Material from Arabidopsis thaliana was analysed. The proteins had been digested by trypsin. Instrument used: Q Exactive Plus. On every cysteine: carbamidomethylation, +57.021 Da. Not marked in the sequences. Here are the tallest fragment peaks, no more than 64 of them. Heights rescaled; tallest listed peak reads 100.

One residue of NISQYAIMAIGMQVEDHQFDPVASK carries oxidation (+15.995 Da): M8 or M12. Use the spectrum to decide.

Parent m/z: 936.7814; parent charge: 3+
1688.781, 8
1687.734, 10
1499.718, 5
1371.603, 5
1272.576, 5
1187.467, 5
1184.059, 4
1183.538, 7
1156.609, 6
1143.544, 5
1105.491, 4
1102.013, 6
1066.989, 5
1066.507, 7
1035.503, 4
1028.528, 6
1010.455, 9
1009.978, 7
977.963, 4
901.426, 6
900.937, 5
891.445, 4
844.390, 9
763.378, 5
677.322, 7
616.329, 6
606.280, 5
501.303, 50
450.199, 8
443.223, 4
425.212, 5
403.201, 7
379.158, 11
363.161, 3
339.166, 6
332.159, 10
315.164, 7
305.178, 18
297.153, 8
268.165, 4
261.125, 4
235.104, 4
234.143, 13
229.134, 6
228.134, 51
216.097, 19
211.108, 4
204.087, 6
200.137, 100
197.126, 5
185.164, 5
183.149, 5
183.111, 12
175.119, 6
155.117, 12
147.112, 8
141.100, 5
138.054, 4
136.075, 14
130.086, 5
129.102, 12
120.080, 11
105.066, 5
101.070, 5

NISQYAIM[Oxidation]AIGMQVEDHQFDPVASK, modified at M8. It is M8, and not M12, that fits y15^2 at 844.390 and y16^2 at 900.937.

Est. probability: 98%
What each peak is: 101.070 is imm. Q, 120.080 is imm. F, 129.102 is y1-18, 130.086 is y1-17, 136.075 is imm. Y, 147.112 is y1, 197.126 is int PV, 200.137 is a2, 211.108 is b2-17, 216.097 is int SQ, 228.134 is b2, 234.143 is y2, 261.125 is int IM[Oxidation], 268.165 is int PVA, 297.153 is b3-18, 305.178 is y3, 315.164 is b3, 379.158 is int SQY, 403.201 is int AIM[Oxidation]A, 425.212 is b4-18, 443.223 is b4, 450.199 is int SQYA, 501.303 is y5, 606.280 is b5, 616.329 is y6, 677.322 is b6, 844.390 is y15^2, 891.445 is y8, 900.937 is y16^2, 977.963 is y18-64^2, 1009.978 is y18^2, 1028.528 is y9, 1066.507 is y19^2, 1102.013 is y20^2, 1143.544 is y10, 1183.538 is y21^2, 1272.576 is y11, 1499.718 is y13